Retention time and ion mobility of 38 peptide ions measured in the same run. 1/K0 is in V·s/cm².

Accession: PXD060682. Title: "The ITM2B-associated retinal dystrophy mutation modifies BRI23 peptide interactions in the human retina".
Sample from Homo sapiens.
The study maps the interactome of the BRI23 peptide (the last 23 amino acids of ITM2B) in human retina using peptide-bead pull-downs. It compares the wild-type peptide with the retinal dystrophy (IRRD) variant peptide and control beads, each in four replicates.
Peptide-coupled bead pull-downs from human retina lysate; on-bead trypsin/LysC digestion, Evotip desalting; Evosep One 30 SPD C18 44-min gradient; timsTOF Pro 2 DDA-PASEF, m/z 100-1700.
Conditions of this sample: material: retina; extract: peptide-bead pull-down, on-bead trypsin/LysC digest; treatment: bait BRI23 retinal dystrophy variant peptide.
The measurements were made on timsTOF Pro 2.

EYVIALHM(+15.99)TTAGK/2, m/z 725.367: 19.0 min, 1/K0 1.031
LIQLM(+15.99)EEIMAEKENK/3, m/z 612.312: 37.8 min, 1/K0 0.890
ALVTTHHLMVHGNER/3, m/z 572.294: 10.5 min, 1/K0 0.868
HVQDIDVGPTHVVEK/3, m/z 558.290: 14.7 min, 1/K0 0.868
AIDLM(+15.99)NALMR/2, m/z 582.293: 38.8 min, 1/K0 0.891
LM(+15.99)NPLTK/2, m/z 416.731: 14.8 min, 1/K0 0.766
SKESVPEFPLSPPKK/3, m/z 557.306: 22.4 min, 1/K0 0.871
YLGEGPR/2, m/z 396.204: 9.4 min, 1/K0 0.754
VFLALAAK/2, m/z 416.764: 28.0 min, 1/K0 0.775
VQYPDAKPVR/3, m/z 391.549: 10.3 min, 1/K0 0.779
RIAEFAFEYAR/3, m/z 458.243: 28.7 min, 1/K0 0.786
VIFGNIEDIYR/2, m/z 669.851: 35.8 min, 1/K0 0.981
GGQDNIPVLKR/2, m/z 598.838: 15.5 min, 1/K0 0.913
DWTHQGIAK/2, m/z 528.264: 12.8 min, 1/K0 0.876
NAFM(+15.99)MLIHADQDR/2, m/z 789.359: 34.4 min, 1/K0 1.073
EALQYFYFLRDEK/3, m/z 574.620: 36.9 min, 1/K0 0.837
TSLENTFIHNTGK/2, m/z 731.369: 20.6 min, 1/K0 1.025
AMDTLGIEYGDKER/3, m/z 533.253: 20.9 min, 1/K0 0.869
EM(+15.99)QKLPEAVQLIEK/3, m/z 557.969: 31.2 min, 1/K0 0.907
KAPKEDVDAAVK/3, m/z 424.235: 6.8 min, 1/K0 0.786
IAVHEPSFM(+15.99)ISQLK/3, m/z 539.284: 32.1 min, 1/K0 0.805
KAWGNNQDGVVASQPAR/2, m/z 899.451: 11.7 min, 1/K0 1.098
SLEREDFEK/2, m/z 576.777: 10.7 min, 1/K0 0.901
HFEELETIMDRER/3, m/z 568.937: 28.7 min, 1/K0 0.870
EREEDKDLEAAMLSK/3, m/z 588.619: 19.9 min, 1/K0 0.839
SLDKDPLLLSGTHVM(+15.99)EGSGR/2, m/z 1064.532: 28.4 min, 1/K0 1.226
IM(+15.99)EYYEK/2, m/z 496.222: 14.1 min, 1/K0 0.868
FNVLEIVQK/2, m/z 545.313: 36.5 min, 1/K0 0.868
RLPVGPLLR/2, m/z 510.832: 24.9 min, 1/K0 0.864
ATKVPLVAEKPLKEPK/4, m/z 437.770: 13.8 min, 1/K0 0.806
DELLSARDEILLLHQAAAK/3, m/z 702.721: 36.2 min, 1/K0 0.972
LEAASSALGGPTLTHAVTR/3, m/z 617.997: 22.8 min, 1/K0 0.861
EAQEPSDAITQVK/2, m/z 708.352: 14.9 min, 1/K0 1.009
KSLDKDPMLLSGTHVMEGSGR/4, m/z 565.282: 21.2 min, 1/K0 0.915
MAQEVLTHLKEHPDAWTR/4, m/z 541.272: 24.7 min, 1/K0 0.880
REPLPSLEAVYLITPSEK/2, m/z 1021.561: 37.6 min, 1/K0 1.207
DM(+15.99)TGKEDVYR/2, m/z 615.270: 10.0 min, 1/K0 0.903
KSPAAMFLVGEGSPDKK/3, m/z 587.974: 23.5 min, 1/K0 0.899